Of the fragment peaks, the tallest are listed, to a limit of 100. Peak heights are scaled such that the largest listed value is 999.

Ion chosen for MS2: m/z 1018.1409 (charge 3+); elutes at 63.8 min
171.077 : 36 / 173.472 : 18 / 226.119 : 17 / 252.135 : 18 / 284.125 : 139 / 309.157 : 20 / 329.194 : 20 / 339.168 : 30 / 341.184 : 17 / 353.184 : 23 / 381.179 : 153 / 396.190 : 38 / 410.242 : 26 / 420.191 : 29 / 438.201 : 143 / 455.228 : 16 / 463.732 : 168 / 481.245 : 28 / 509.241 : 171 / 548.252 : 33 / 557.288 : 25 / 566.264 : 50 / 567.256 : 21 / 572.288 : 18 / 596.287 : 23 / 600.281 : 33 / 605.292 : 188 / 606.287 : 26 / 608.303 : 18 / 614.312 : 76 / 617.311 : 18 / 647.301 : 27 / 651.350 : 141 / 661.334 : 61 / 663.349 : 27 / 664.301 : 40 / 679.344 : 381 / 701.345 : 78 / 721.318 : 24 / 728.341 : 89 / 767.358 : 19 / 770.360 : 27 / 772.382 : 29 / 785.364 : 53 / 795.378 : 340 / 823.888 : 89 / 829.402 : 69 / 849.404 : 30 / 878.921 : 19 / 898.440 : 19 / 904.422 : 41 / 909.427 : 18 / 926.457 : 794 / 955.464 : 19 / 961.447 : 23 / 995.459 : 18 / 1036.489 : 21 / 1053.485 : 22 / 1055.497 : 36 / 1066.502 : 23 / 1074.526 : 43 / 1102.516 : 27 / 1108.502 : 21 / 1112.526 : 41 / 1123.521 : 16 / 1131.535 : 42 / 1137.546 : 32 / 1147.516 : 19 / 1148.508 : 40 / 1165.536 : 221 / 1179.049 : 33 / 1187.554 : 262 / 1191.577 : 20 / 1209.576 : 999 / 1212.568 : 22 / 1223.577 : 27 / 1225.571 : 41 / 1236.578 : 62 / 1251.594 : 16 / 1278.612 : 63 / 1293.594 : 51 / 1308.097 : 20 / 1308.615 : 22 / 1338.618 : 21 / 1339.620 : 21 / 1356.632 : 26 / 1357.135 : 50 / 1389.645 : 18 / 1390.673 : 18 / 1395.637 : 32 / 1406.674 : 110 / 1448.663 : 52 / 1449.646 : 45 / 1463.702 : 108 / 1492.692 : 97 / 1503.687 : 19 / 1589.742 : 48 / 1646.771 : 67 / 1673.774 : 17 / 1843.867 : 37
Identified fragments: 1209.58 = y13 | 926.46 = y10 | 679.34 = b8 | 795.38 = y17^2 | 1187.55 = y25^2 | 605.29 = y13^2 | 509.24 = int. P(ox)GPP(ox)GA | 463.73 = y10^2 | 381.18 = int. P(ox)GPP(ox) | 438.20 = int. P(ox)GPP(ox)G | 651.35 = a8 | 284.13 = int. PGE | 1406.67 = b15 | 1463.70 = b16 | 1492.69 = y16 | 823.89 = y18^2 | 701.35 = y7 | 614.31 = y6 | 829.40 = y9 | 1646.77 = y18 | 1278.61 = b14 | 661.33 = b8-18 | 1357.14 = y29^2 M+1 | 1589.74 = y17 | 1074.53 = b12 | 1112.53 = y12 | 396.19 = int. P(ox)GPQ | 1843.87 = b20 | 1055.50 = y11 | 171.08 = int. P(ox)G | 548.25 = y12-17^2 | 600.28 = int. P(ox)GPQGF | 1179.05 = y25-17^2 | 1395.64 = y15 | 339.17 = int. PP(ox)GA | 772.38 = y8 | 1102.52 = y23^2 | 1356.63 = y29^2 | 557.29 = y5 | 961.45 = y20^2 | 596.29 = y13-18^2 | 1339.62 = y14 M+1 | 1338.62 = y14 | 329.19 = y3 | 309.16 = int. GPPG | 1308.10 = y28^2 | 878.92 = y19-18^2 | 252.14 = int. GPP | 608.30 = b7 | 909.43 = y10-17 | 1389.65 = b15-17 | 226.12 = int. PQ | 341.18 = b4 | 1251.59 = y27^2
Hits:
- GLP(ox)GPP(ox)GAP(ox)GPQGFQGPPGEPGEPGASGPMGPR, 0.70
Measured neutral mass: 3051.401 Da

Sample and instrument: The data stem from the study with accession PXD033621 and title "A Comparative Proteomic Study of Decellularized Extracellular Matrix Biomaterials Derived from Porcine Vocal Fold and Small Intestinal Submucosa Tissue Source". Source species: Sus scrofa. Proteins were cut into peptides with trypsin. Measurements were performed with Orbitrap Fusion as the instrument.